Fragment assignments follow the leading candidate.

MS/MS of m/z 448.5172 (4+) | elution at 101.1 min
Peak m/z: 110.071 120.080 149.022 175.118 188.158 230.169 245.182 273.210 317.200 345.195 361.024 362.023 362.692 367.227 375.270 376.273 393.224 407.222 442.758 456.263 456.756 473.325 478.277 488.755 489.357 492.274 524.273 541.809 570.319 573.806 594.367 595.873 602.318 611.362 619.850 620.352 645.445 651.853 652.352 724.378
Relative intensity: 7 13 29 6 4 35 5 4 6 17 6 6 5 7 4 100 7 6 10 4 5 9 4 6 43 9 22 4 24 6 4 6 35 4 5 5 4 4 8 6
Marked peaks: 230.169 [cleaved tag]; 245.182 [y2++]; 317.200 [a1+]; 345.195 [b1+]; 376.273 [y1+]; 488.755 [b6++]; 489.357 [y2+]; 524.273 [b7++]; 573.806 [b8++]; 602.318 [b9++]; 645.445 [y4+]; 651.853 [b10++]
Suggested sequence: (+229.16)-DM(+15.99)RQTVAVGVIK(+229.16)
Assignment confidence: secure
Mods: a TMT 6/10/11-plex tag on the N-terminus, oxidation on M2 and a TMT 6/10/11-plex tag on K12
Molecular formula: C72[13C]8H141N19[15N]2O22S
Matched intensity: 58%
Order not fixed by the main ion series: M2-V6

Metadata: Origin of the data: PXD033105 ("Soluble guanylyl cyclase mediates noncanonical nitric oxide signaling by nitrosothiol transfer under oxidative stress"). The study's record names Mus musculus and Rattus norvegicus. The protease used was trypsin. Spectra were acquired on Q Exactive HF.